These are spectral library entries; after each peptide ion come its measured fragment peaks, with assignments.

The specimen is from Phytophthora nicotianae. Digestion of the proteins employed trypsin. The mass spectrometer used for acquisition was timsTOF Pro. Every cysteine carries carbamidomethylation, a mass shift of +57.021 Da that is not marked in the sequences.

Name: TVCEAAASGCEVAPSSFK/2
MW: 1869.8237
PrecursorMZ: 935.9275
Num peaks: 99
361.1400 5
401.2470 1
432.1630 2
437.2040 1
449.2480 1
450.7880 1
475.7630 1
490.2070 3
497.2800 1
504.2020 1
518.2060 2
529.2440 1
533.2110 2
543.2060 4
561.2340 10 b5
565.3010 40 y5
595.3170 1
603.2580 1
604.2650 4
614.2640 10 b6-H2O
616.2650 1
632.2750 14 b6
636.3390 17 y6
650.3920 1
657.3920 1
673.4620 1
675.3230 2
680.0770 1
685.2990 9 b7-H2O
687.3030 2
697.9020 1
703.3060 18 b7
705.3130 1
714.8780 1
723.7760 1
731.3640 1
735.7750 2
736.4050 2
744.3980 1
757.4550 1
773.3380 3
784.9140 1
790.3420 9 b8
793.4820 2
808.7410 2
810.4490 1
830.3570 2
831.4540 2
833.4520 2
836.3650 3
840.4370 1
847.3600 3 b9
851.8360 3
864.4720 5
882.5180 1
884.9370 4
904.7780 1
904.8730 1
908.5050 2
910.8830 1
925.3490 1
929.0450 3
929.4100 1
930.5160 1
932.5920 1
955.0990 1
991.5270 2
1024.4760 3 y9
1026.4919 2
1035.3800 1
1072.6290 2
1081.5040 18 y10
1106.4210 1
1107.4240 1
1136.4340 2 b11
1168.5341 31 y11
1179.4540 1
1219.1830 1
1235.4980 2 b12
1237.5000 1
1239.5760 22 y12
1241.5590 1
1288.7100 1
1289.5320 1
1306.5530 8 b13
1310.6310 6
1381.6360 2 y14
1510.7159 2
1512.7220 2
1543.6580 3
1563.9189 4
1670.7159 27 y16
1686.7770 3
1693.0100 3
1852.8130 13
1868.8750 16
1870.8510 100
1873.8979 8
1932.1331 2
Conf.: 0.99

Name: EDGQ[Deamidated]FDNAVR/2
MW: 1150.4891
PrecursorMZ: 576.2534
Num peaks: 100
227.0680 3 b2-H2O
228.1350 1
235.1540 1
243.0980 1
250.1180 2
266.1440 2
284.1060 2
296.8870 2
301.1130 1 internal-DNA
312.0800 1
334.1310 1
339.1330 2
345.2450 3
367.1230 3
377.6970 1
383.1440 1
385.1490 2
395.1150 1
395.7010 1
403.1450 1
413.1350 4 b4-H2O
417.1240 1
425.2130 2
431.1510 2
442.1630 2
443.2440 3
446.1040 2
448.1790 2
459.2690 20 y4
463.7030 1
464.6440 1
470.2110 1
478.2310 1
481.7220 2
482.1690 2
483.2750 2
494.2170 2
513.2180 2
513.7430 2
516.1820 1
517.2130 3
521.7420 2
522.2210 3
536.7970 2
543.2340 2
546.1780 4
550.2310 2
554.7260 1
556.1580 2
557.2600 2 y5-NH3
558.2590 5
565.2250 1
566.7760 2
574.2150 1
574.2960 60 y5
601.2180 1
615.1950 1
627.3390 1
639.2100 1
646.3630 1
649.2940 2
657.2230 5
661.2170 2
675.2240 4 b6-H2O
678.2440 1
681.2710 2
683.2700 1
686.3420 1
700.2890 1
704.3360 7 y6-NH3
721.3610 100 y6
736.3660 1
744.2430 2
749.2790 1
754.2280 1
781.3380 1
789.2630 3 b7-H2O
797.2110 1
832.3970 2 y7-H2O
842.3000 3
843.3720 2
845.9540 1
850.4130 7 y7
860.3100 8 b8-H2O
865.3800 2
877.4330 1
883.3130 1
889.4370 5
890.4980 1
897.3620 1
907.4260 43 y8
920.4560 1
943.4210 2
968.4660 2
1022.4580 8 y9
1027.3760 3
1029.3440 4
1067.5660 2
1151.4969 20 precursor
1153.4709 13
Conf.: 0.99

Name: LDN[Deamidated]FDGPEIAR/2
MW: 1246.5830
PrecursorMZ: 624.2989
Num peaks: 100
201.1390 5
229.1200 6 b2
309.1050 4
318.1520 5
344.1300 11
348.5010 5
350.1310 6
360.1180 5
385.1200 7
393.1780 8
406.1310 12
434.7210 13
446.2120 7
452.7330 4 y8²⁺
463.2240 5
465.2260 5
469.2130 8
485.2330 6
491.2010 9
496.1690 5
496.6860 7
498.2090 5
501.7440 6
509.2360 8
510.2770 4
510.7370 8
520.3090 5
523.1770 5
525.2690 4
539.2320 7
541.2640 10
551.7610 6
556.3220 4
559.7470 5
560.2160 4
568.2580 5
581.2270 4
584.7520 13
585.3290 44 y5
588.2500 7
592.7770 19
593.2130 6
602.5840 8
605.7180 4
615.2920 8 precursor-H2O²⁺
616.7960 6
619.3260 8
636.2810 8
642.2460 4
642.3590 77 y6
646.2590 5
652.2290 7
659.3030 4
663.2670 6 b6
691.3650 6
705.3750 5
719.3350 4
723.3480 6
739.3820 4 y7-H2O
745.2640 6
751.3020 4
757.3860 100 y7
759.4080 7
781.3860 5
789.3100 4
812.4120 6
819.2980 4
826.4450 7
828.3640 4
836.4490 6
846.4490 7
885.9650 7
887.4540 4
889.3560 10 b8
904.4510 49 y8
915.5890 4
918.4560 4
920.4600 4
923.4670 8
937.2760 4
950.4510 6
952.2280 4
956.4300 4
963.2490 6
970.3230 5
1005.3920 4
1006.4930 4
1018.4900 8
1019.4820 88 y9
1021.4860 21
1021.8440 4
1035.4310 4
1083.6429 4
1102.5320 4
1131.4130 4
1134.5031 36 y10
1135.3810 7
1144.4940 8
1211.4540 59
1248.6030 69
Conf.: 0.99

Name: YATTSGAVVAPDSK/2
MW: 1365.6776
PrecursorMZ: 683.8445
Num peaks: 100
336.1530 3 b3
374.2150 2
374.6270 2
381.2120 2
389.1340 2
391.2000 4
402.2050 1
414.2420 1
416.2300 2
418.1870 2
419.1930 6 b4-H2O
442.2400 1
444.7350 2
446.2270 31 y4
449.2380 1
453.2070 3
460.2880 2
465.7470 2 y10²⁺
471.2050 3
474.2950 1
481.2490 2
488.2140 2
489.2430 6
499.0160 1
499.2530 3 y5-H2O
505.7460 2
506.2260 6 b5-H2O
515.2830 2
517.2620 38 y5
524.2550 11
540.6730 2
566.7870 2 y12²⁺
567.2940 6
570.3100 3
582.7570 2
586.3170 3
597.3150 2
605.3130 2
610.7360 2
616.3340 34 y6
623.3100 3
634.2860 2 b7-H2O
635.2750 3
648.3440 2
653.3030 2
666.3410 7
675.3410 4 precursor-NH3²⁺
676.7710 2
715.4020 27 y7
716.3960 3
724.3330 3
729.2240 1
733.3510 6 b8-H2O
751.3750 11 b8
762.9280 1
767.2620 1
786.4390 19 y8
789.3940 2
807.3150 2
822.4350 1 a9
831.4000 3
834.7470 1
843.4610 44 y9
846.3760 1
850.4360 3 b9
851.4360 8
867.4790 2
885.4500 4
894.4850 2
903.4580 7 b10-H2O
921.4620 9 b10
923.4160 2
930.4920 62 y10
934.9780 2
970.4850 1
1004.4970 1
1013.5330 2 y11-H2O
1031.5310 33 y11
1031.7930 3
1032.5480 1
1042.5200 2
1045.4360 2
1055.3990 2
1066.5450 1
1094.4680 2
1096.5699 8
1114.5800 7 y12-H2O
1116.5740 6
1127.4520 3
1132.5880 31 y12
1138.4930 1
1178.5880 1
1185.5690 5
1204.6370 11
1303.5900 19
1312.6520 5
1330.6710 13
1348.6660 63
1366.6750 100
1369.6899 16
Conf.: 0.99